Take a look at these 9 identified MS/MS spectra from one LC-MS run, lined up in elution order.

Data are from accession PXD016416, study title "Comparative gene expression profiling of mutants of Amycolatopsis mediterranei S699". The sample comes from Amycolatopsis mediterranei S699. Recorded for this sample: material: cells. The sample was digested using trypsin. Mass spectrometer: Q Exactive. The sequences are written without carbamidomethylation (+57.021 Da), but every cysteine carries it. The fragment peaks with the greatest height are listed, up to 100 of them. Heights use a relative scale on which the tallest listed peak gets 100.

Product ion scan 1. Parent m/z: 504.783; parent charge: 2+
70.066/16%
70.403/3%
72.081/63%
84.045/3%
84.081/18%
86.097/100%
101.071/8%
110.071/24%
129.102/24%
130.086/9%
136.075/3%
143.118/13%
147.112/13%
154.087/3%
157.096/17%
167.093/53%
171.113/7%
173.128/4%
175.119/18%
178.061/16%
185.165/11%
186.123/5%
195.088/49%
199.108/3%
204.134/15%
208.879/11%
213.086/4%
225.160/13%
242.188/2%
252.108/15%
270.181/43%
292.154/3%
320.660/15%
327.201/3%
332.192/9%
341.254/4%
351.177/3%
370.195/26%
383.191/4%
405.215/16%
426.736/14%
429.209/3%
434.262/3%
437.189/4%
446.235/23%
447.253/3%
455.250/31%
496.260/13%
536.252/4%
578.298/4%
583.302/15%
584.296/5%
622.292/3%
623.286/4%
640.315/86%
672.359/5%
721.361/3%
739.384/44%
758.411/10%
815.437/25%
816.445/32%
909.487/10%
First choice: VGLVGHNGAGK
Probability correct: 99%
Peak annotations: 72.081 = V immonium; 84.081 = K-NH3 immonium; 86.097 = L/I immonium; 110.071 = H immonium; 129.102 = a2; 130.086 = y1-NH3; 143.118 = internal GL-CO; 147.112 = y1; 157.096 = b2; 167.093 = internal GH-CO; 171.113 = internal GL; 186.123 = y2-H2O; 195.088 = internal GH; 204.134 = y2; 242.188 = a3; 252.108 = internal HN; 270.181 = b3; 292.154 = y6++; 320.660 = y7++; 327.201 = internal GLVG; 332.192 = y4; 370.195 = y8++; 426.736 = y9++; 429.209 = y5-NH3; 446.235 = y5; 455.250 = y10++; 623.286 = y7-NH3; 640.315 = y7; 739.384 = y8; 909.487 = y10

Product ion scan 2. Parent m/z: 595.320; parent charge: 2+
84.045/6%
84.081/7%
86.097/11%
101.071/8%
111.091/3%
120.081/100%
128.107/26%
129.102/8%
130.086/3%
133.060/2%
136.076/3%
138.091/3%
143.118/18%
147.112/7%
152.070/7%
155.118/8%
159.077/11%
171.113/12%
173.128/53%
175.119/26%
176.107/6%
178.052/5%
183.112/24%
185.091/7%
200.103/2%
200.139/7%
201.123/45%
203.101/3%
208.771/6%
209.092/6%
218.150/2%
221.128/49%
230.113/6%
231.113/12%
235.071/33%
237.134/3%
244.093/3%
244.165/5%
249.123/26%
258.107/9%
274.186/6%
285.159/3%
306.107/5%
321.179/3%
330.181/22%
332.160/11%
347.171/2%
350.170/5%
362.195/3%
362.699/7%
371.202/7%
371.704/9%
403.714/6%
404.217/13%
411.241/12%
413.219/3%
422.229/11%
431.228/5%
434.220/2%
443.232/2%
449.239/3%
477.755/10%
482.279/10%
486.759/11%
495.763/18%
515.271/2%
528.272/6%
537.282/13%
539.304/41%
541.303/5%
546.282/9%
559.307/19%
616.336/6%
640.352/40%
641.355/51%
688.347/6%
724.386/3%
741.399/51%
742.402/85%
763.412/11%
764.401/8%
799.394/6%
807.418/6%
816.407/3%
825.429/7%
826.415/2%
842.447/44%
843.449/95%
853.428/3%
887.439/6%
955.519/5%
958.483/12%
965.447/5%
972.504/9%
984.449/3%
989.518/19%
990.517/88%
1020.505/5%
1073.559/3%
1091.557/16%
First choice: VTFTTTGAHVR
Probability correct: 99%
Peak annotations: 120.081 = F immonium; 173.128 = a2; 175.119 = y1; 183.112 = b2-H2O; 201.123 = b2; 230.113 = internal TGA; 274.186 = y2; 330.181 = b3-H2O; 332.160 = internal TFT-H2O; 350.170 = internal TFT; 362.195 = y7-H2O++; 371.202 = y7++; 411.241 = y3; 413.219 = y8-NH3++; 431.228 = b4-H2O; 449.239 = b4; 482.279 = y4; 539.304 = y5; 640.352 = y6; 741.399 = y7; 825.429 = y8-NH3; 842.447 = y8; 989.518 = y9

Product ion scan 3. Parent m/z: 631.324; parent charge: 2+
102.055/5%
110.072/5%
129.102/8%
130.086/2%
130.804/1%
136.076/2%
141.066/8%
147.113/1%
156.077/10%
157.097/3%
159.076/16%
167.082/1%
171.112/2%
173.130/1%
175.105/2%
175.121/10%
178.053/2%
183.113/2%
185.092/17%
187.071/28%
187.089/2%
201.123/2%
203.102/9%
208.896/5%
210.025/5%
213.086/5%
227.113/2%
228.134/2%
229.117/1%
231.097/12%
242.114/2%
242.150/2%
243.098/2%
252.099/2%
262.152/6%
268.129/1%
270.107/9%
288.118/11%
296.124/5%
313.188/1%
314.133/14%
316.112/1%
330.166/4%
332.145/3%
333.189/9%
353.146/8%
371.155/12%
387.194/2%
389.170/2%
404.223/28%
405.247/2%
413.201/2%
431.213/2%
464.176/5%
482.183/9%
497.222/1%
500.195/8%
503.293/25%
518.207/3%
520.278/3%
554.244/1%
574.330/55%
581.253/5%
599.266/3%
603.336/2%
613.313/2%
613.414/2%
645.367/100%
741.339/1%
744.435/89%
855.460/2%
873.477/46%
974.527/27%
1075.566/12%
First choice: GETTEVAAVAASR
Probability correct: 99%
Peak annotations: 102.055 = E immonium; 159.076 = a2; 171.112 = internal VA; 175.121 = y1; 185.092 = internal TT-H2O; 187.071 = b2; 201.123 = internal EV-CO; 203.102 = internal TT; 213.086 = internal ET-H2O; 229.117 = internal EV; 231.097 = internal ET; 242.150 = internal VAA; 262.152 = y2; 270.107 = b3-H2O; 288.118 = b3; 313.188 = internal AAVA; 314.133 = internal ETT-H2O; 330.166 = internal TEV; 332.145 = internal ETT; 333.189 = y3; 371.155 = b4-H2O; 387.194 = y4-NH3; 389.170 = b4; 404.223 = y4; 431.213 = internal TTEV; 500.195 = b5-H2O; 503.293 = y5; 518.207 = b5; 574.330 = y6; 599.266 = b6-H2O; 645.367 = y7; 741.339 = b8-H2O; 744.435 = y8; 855.460 = y9-H2O; 873.477 = y9; 974.527 = y10; 1075.566 = y11

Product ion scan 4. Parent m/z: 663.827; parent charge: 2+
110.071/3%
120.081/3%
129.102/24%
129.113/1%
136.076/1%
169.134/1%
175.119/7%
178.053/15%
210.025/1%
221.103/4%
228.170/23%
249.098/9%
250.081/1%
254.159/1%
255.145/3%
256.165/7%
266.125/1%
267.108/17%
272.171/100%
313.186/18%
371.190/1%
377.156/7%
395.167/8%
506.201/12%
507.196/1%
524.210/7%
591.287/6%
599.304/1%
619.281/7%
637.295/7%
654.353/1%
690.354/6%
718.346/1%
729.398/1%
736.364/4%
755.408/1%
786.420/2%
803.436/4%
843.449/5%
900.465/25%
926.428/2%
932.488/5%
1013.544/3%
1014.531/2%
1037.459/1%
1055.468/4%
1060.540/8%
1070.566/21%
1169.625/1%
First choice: EHQEIVGFDPR
Probability correct: 99%
Peak annotations: 110.071 = H immonium; 120.081 = F immonium; 129.113 = R immonium; 175.119 = y1; 249.098 = b2-H2O; 254.159 = y2-H2O; 255.145 = y2-NH3; 266.125 = internal HQ; 267.108 = b2; 272.171 = y2; 371.190 = internal QEI; 377.156 = b3-H2O; 395.167 = b3; 506.201 = b4-H2O; 524.210 = b4; 591.287 = y5; 599.304 = y10++; 619.281 = b5-H2O; 637.295 = b5; 690.354 = y6; 718.346 = b6-H2O; 736.364 = b6; 786.420 = y7-NH3; 803.436 = y7; 932.488 = y8; 1037.459 = b9-H2O; 1055.468 = b9; 1060.540 = y9

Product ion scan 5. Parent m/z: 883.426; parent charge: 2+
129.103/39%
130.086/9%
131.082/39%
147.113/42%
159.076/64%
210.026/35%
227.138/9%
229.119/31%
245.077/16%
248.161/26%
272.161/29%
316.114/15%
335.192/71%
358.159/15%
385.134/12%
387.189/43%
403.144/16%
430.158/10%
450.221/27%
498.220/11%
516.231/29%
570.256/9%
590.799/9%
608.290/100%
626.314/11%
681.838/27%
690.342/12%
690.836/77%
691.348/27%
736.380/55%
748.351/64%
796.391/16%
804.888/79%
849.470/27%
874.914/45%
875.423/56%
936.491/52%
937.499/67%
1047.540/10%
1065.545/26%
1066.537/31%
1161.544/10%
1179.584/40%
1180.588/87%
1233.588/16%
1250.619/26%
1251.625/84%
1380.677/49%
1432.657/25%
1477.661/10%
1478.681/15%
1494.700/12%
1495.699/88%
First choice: SAIDEANESLKGTDSTK
Probability correct: 99%
Peak annotations: 129.103 = y1-H2O; 130.086 = y1-NH3; 131.082 = a2; 147.113 = y1; 159.076 = b2; 229.119 = internal ID; 245.077 = internal DE; 248.161 = y2; 272.161 = b3; 316.114 = internal DEA; 335.192 = y3; 358.159 = internal IDE; 387.189 = b4; 430.158 = internal DEAN; 450.221 = y4; 498.220 = b5-H2O; 516.231 = b5; 608.290 = y6; 690.342 = y13++; 736.380 = y7; 849.470 = y8; 874.914 = precursor-NH3++; 875.423 = precursor-NH3++ isotope; 936.491 = y9; 1047.540 = y10-H2O; 1065.545 = y10; 1179.584 = y11; 1233.588 = y12-NH3; 1250.619 = y12; 1477.661 = y14-NH3; 1494.700 = y14

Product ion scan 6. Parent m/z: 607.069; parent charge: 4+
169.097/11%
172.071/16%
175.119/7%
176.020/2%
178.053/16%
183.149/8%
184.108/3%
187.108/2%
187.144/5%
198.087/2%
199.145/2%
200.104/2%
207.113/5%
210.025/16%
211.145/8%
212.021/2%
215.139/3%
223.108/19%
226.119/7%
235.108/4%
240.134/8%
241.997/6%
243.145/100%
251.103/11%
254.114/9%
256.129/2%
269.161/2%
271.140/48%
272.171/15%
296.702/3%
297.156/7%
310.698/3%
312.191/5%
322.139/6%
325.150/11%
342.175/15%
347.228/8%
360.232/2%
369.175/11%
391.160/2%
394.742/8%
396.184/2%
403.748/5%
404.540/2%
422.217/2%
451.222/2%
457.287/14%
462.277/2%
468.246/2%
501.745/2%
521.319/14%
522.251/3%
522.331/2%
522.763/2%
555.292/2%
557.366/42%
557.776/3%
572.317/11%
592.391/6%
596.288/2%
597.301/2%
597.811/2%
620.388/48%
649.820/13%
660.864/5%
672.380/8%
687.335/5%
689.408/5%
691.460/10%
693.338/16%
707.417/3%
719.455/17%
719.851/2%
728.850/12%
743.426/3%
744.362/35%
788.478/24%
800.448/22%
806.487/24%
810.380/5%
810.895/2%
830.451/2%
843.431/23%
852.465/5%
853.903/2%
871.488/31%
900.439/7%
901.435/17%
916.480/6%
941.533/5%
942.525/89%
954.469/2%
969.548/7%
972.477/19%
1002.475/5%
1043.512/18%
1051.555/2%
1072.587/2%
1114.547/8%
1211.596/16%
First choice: GPRPIVVSYASSPAAEVGDDGKPR
Probability correct: 99%
Peak annotations: 175.119 = y1; 240.134 = internal PAA; 256.129 = internal SPA; 272.171 = y2; 310.698 = b6++; 322.139 = internal SYA; 360.232 = b7++; 369.175 = internal PAAE; 394.742 = b8-H2O++; 403.748 = b8++; 404.540 = y12+++; 422.217 = y8++; 457.287 = y4; 468.246 = internal PAAEV; 521.319 = b5; 522.251 = y10++; 555.292 = y5-NH3; 557.776 = y11++; 572.317 = y5; 592.391 = a6; 597.301 = y12-H2O++; 620.388 = b6; 649.820 = y13++; 687.335 = y6; 691.460 = a7; 693.338 = y14++; 719.455 = b7; 719.851 = y15-H2O++; 728.850 = y15++; 744.362 = y7; 788.478 = b8-H2O; 806.487 = b8; 810.380 = y16++; 843.431 = y8; 853.903 = y17++; 954.469 = y9-H2O; 969.548 = b9; 972.477 = y9; 1043.512 = y10; 1114.547 = y11; 1211.596 = y12

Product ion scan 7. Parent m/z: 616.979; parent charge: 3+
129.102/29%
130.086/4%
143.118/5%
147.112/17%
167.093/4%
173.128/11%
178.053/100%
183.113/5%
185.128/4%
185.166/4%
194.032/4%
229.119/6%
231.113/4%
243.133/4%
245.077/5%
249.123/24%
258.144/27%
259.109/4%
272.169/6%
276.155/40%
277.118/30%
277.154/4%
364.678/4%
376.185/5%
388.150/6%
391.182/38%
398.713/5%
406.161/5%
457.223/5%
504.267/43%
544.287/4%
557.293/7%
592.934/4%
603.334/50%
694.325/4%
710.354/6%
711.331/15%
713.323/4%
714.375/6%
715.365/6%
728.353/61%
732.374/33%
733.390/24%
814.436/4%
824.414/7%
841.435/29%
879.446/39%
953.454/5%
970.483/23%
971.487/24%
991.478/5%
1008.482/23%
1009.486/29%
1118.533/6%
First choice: KLAEDNGLEFEVLDEK
Probability correct: 99%
Peak annotations: 129.102 = y1-H2O; 130.086 = y1-NH3; 147.112 = y1; 185.128 = internal LA; 229.119 = internal EV; 243.133 = internal LE; 245.077 = internal ED; 249.123 = internal EF-CO; 258.144 = y2-H2O; 259.109 = internal EF-H2O; 276.155 = y2; 277.118 = internal EF; 364.678 = b7++; 376.185 = internal FEV; 388.150 = internal EFE-H2O; 391.182 = y3; 406.161 = internal EFE; 504.267 = y4; 557.293 = b5; 603.334 = y5; 710.354 = b7-H2O; 711.331 = b7-NH3; 714.375 = y6-H2O; 728.353 = b7; 732.374 = y6; 824.414 = b8-NH3; 841.435 = b8; 879.446 = y7; 953.454 = b9-NH3; 970.483 = b9; 971.487 = b9 isotope; 1008.482 = y8

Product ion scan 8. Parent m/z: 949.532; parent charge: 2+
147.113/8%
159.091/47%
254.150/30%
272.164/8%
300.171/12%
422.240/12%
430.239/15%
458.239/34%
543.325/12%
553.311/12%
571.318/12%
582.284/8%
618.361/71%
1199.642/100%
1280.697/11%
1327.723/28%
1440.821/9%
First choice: GTLWLKPENLQPVGAFK
Probability correct: 90%
Peak annotations: 147.113 = y1; 159.091 = W immonium; 254.150 = b3-H2O; 272.164 = b3; 300.171 = internal LW; 422.240 = y4; 458.239 = b4; 543.325 = a5; 553.311 = b5-H2O; 571.318 = b5; 582.284 = internal PENLQ; 618.361 = y6; 1199.642 = y11; 1280.697 = b11; 1440.821 = y13

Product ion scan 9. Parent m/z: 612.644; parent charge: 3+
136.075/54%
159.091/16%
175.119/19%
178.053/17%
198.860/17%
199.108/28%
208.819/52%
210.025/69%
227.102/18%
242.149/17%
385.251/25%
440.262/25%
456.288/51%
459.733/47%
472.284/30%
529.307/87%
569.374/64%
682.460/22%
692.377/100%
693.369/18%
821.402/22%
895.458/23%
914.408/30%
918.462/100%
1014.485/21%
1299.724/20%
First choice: AAVDFALETPEYGPSLR
Probability correct: 90%
Peak annotations: 136.075 = Y immonium; 175.119 = y1; 199.108 = internal TP; 227.102 = internal PE; 242.149 = b3; 459.733 = y8++; 472.284 = y4; 529.307 = y5; 692.377 = y6; 821.402 = y7; 918.462 = b9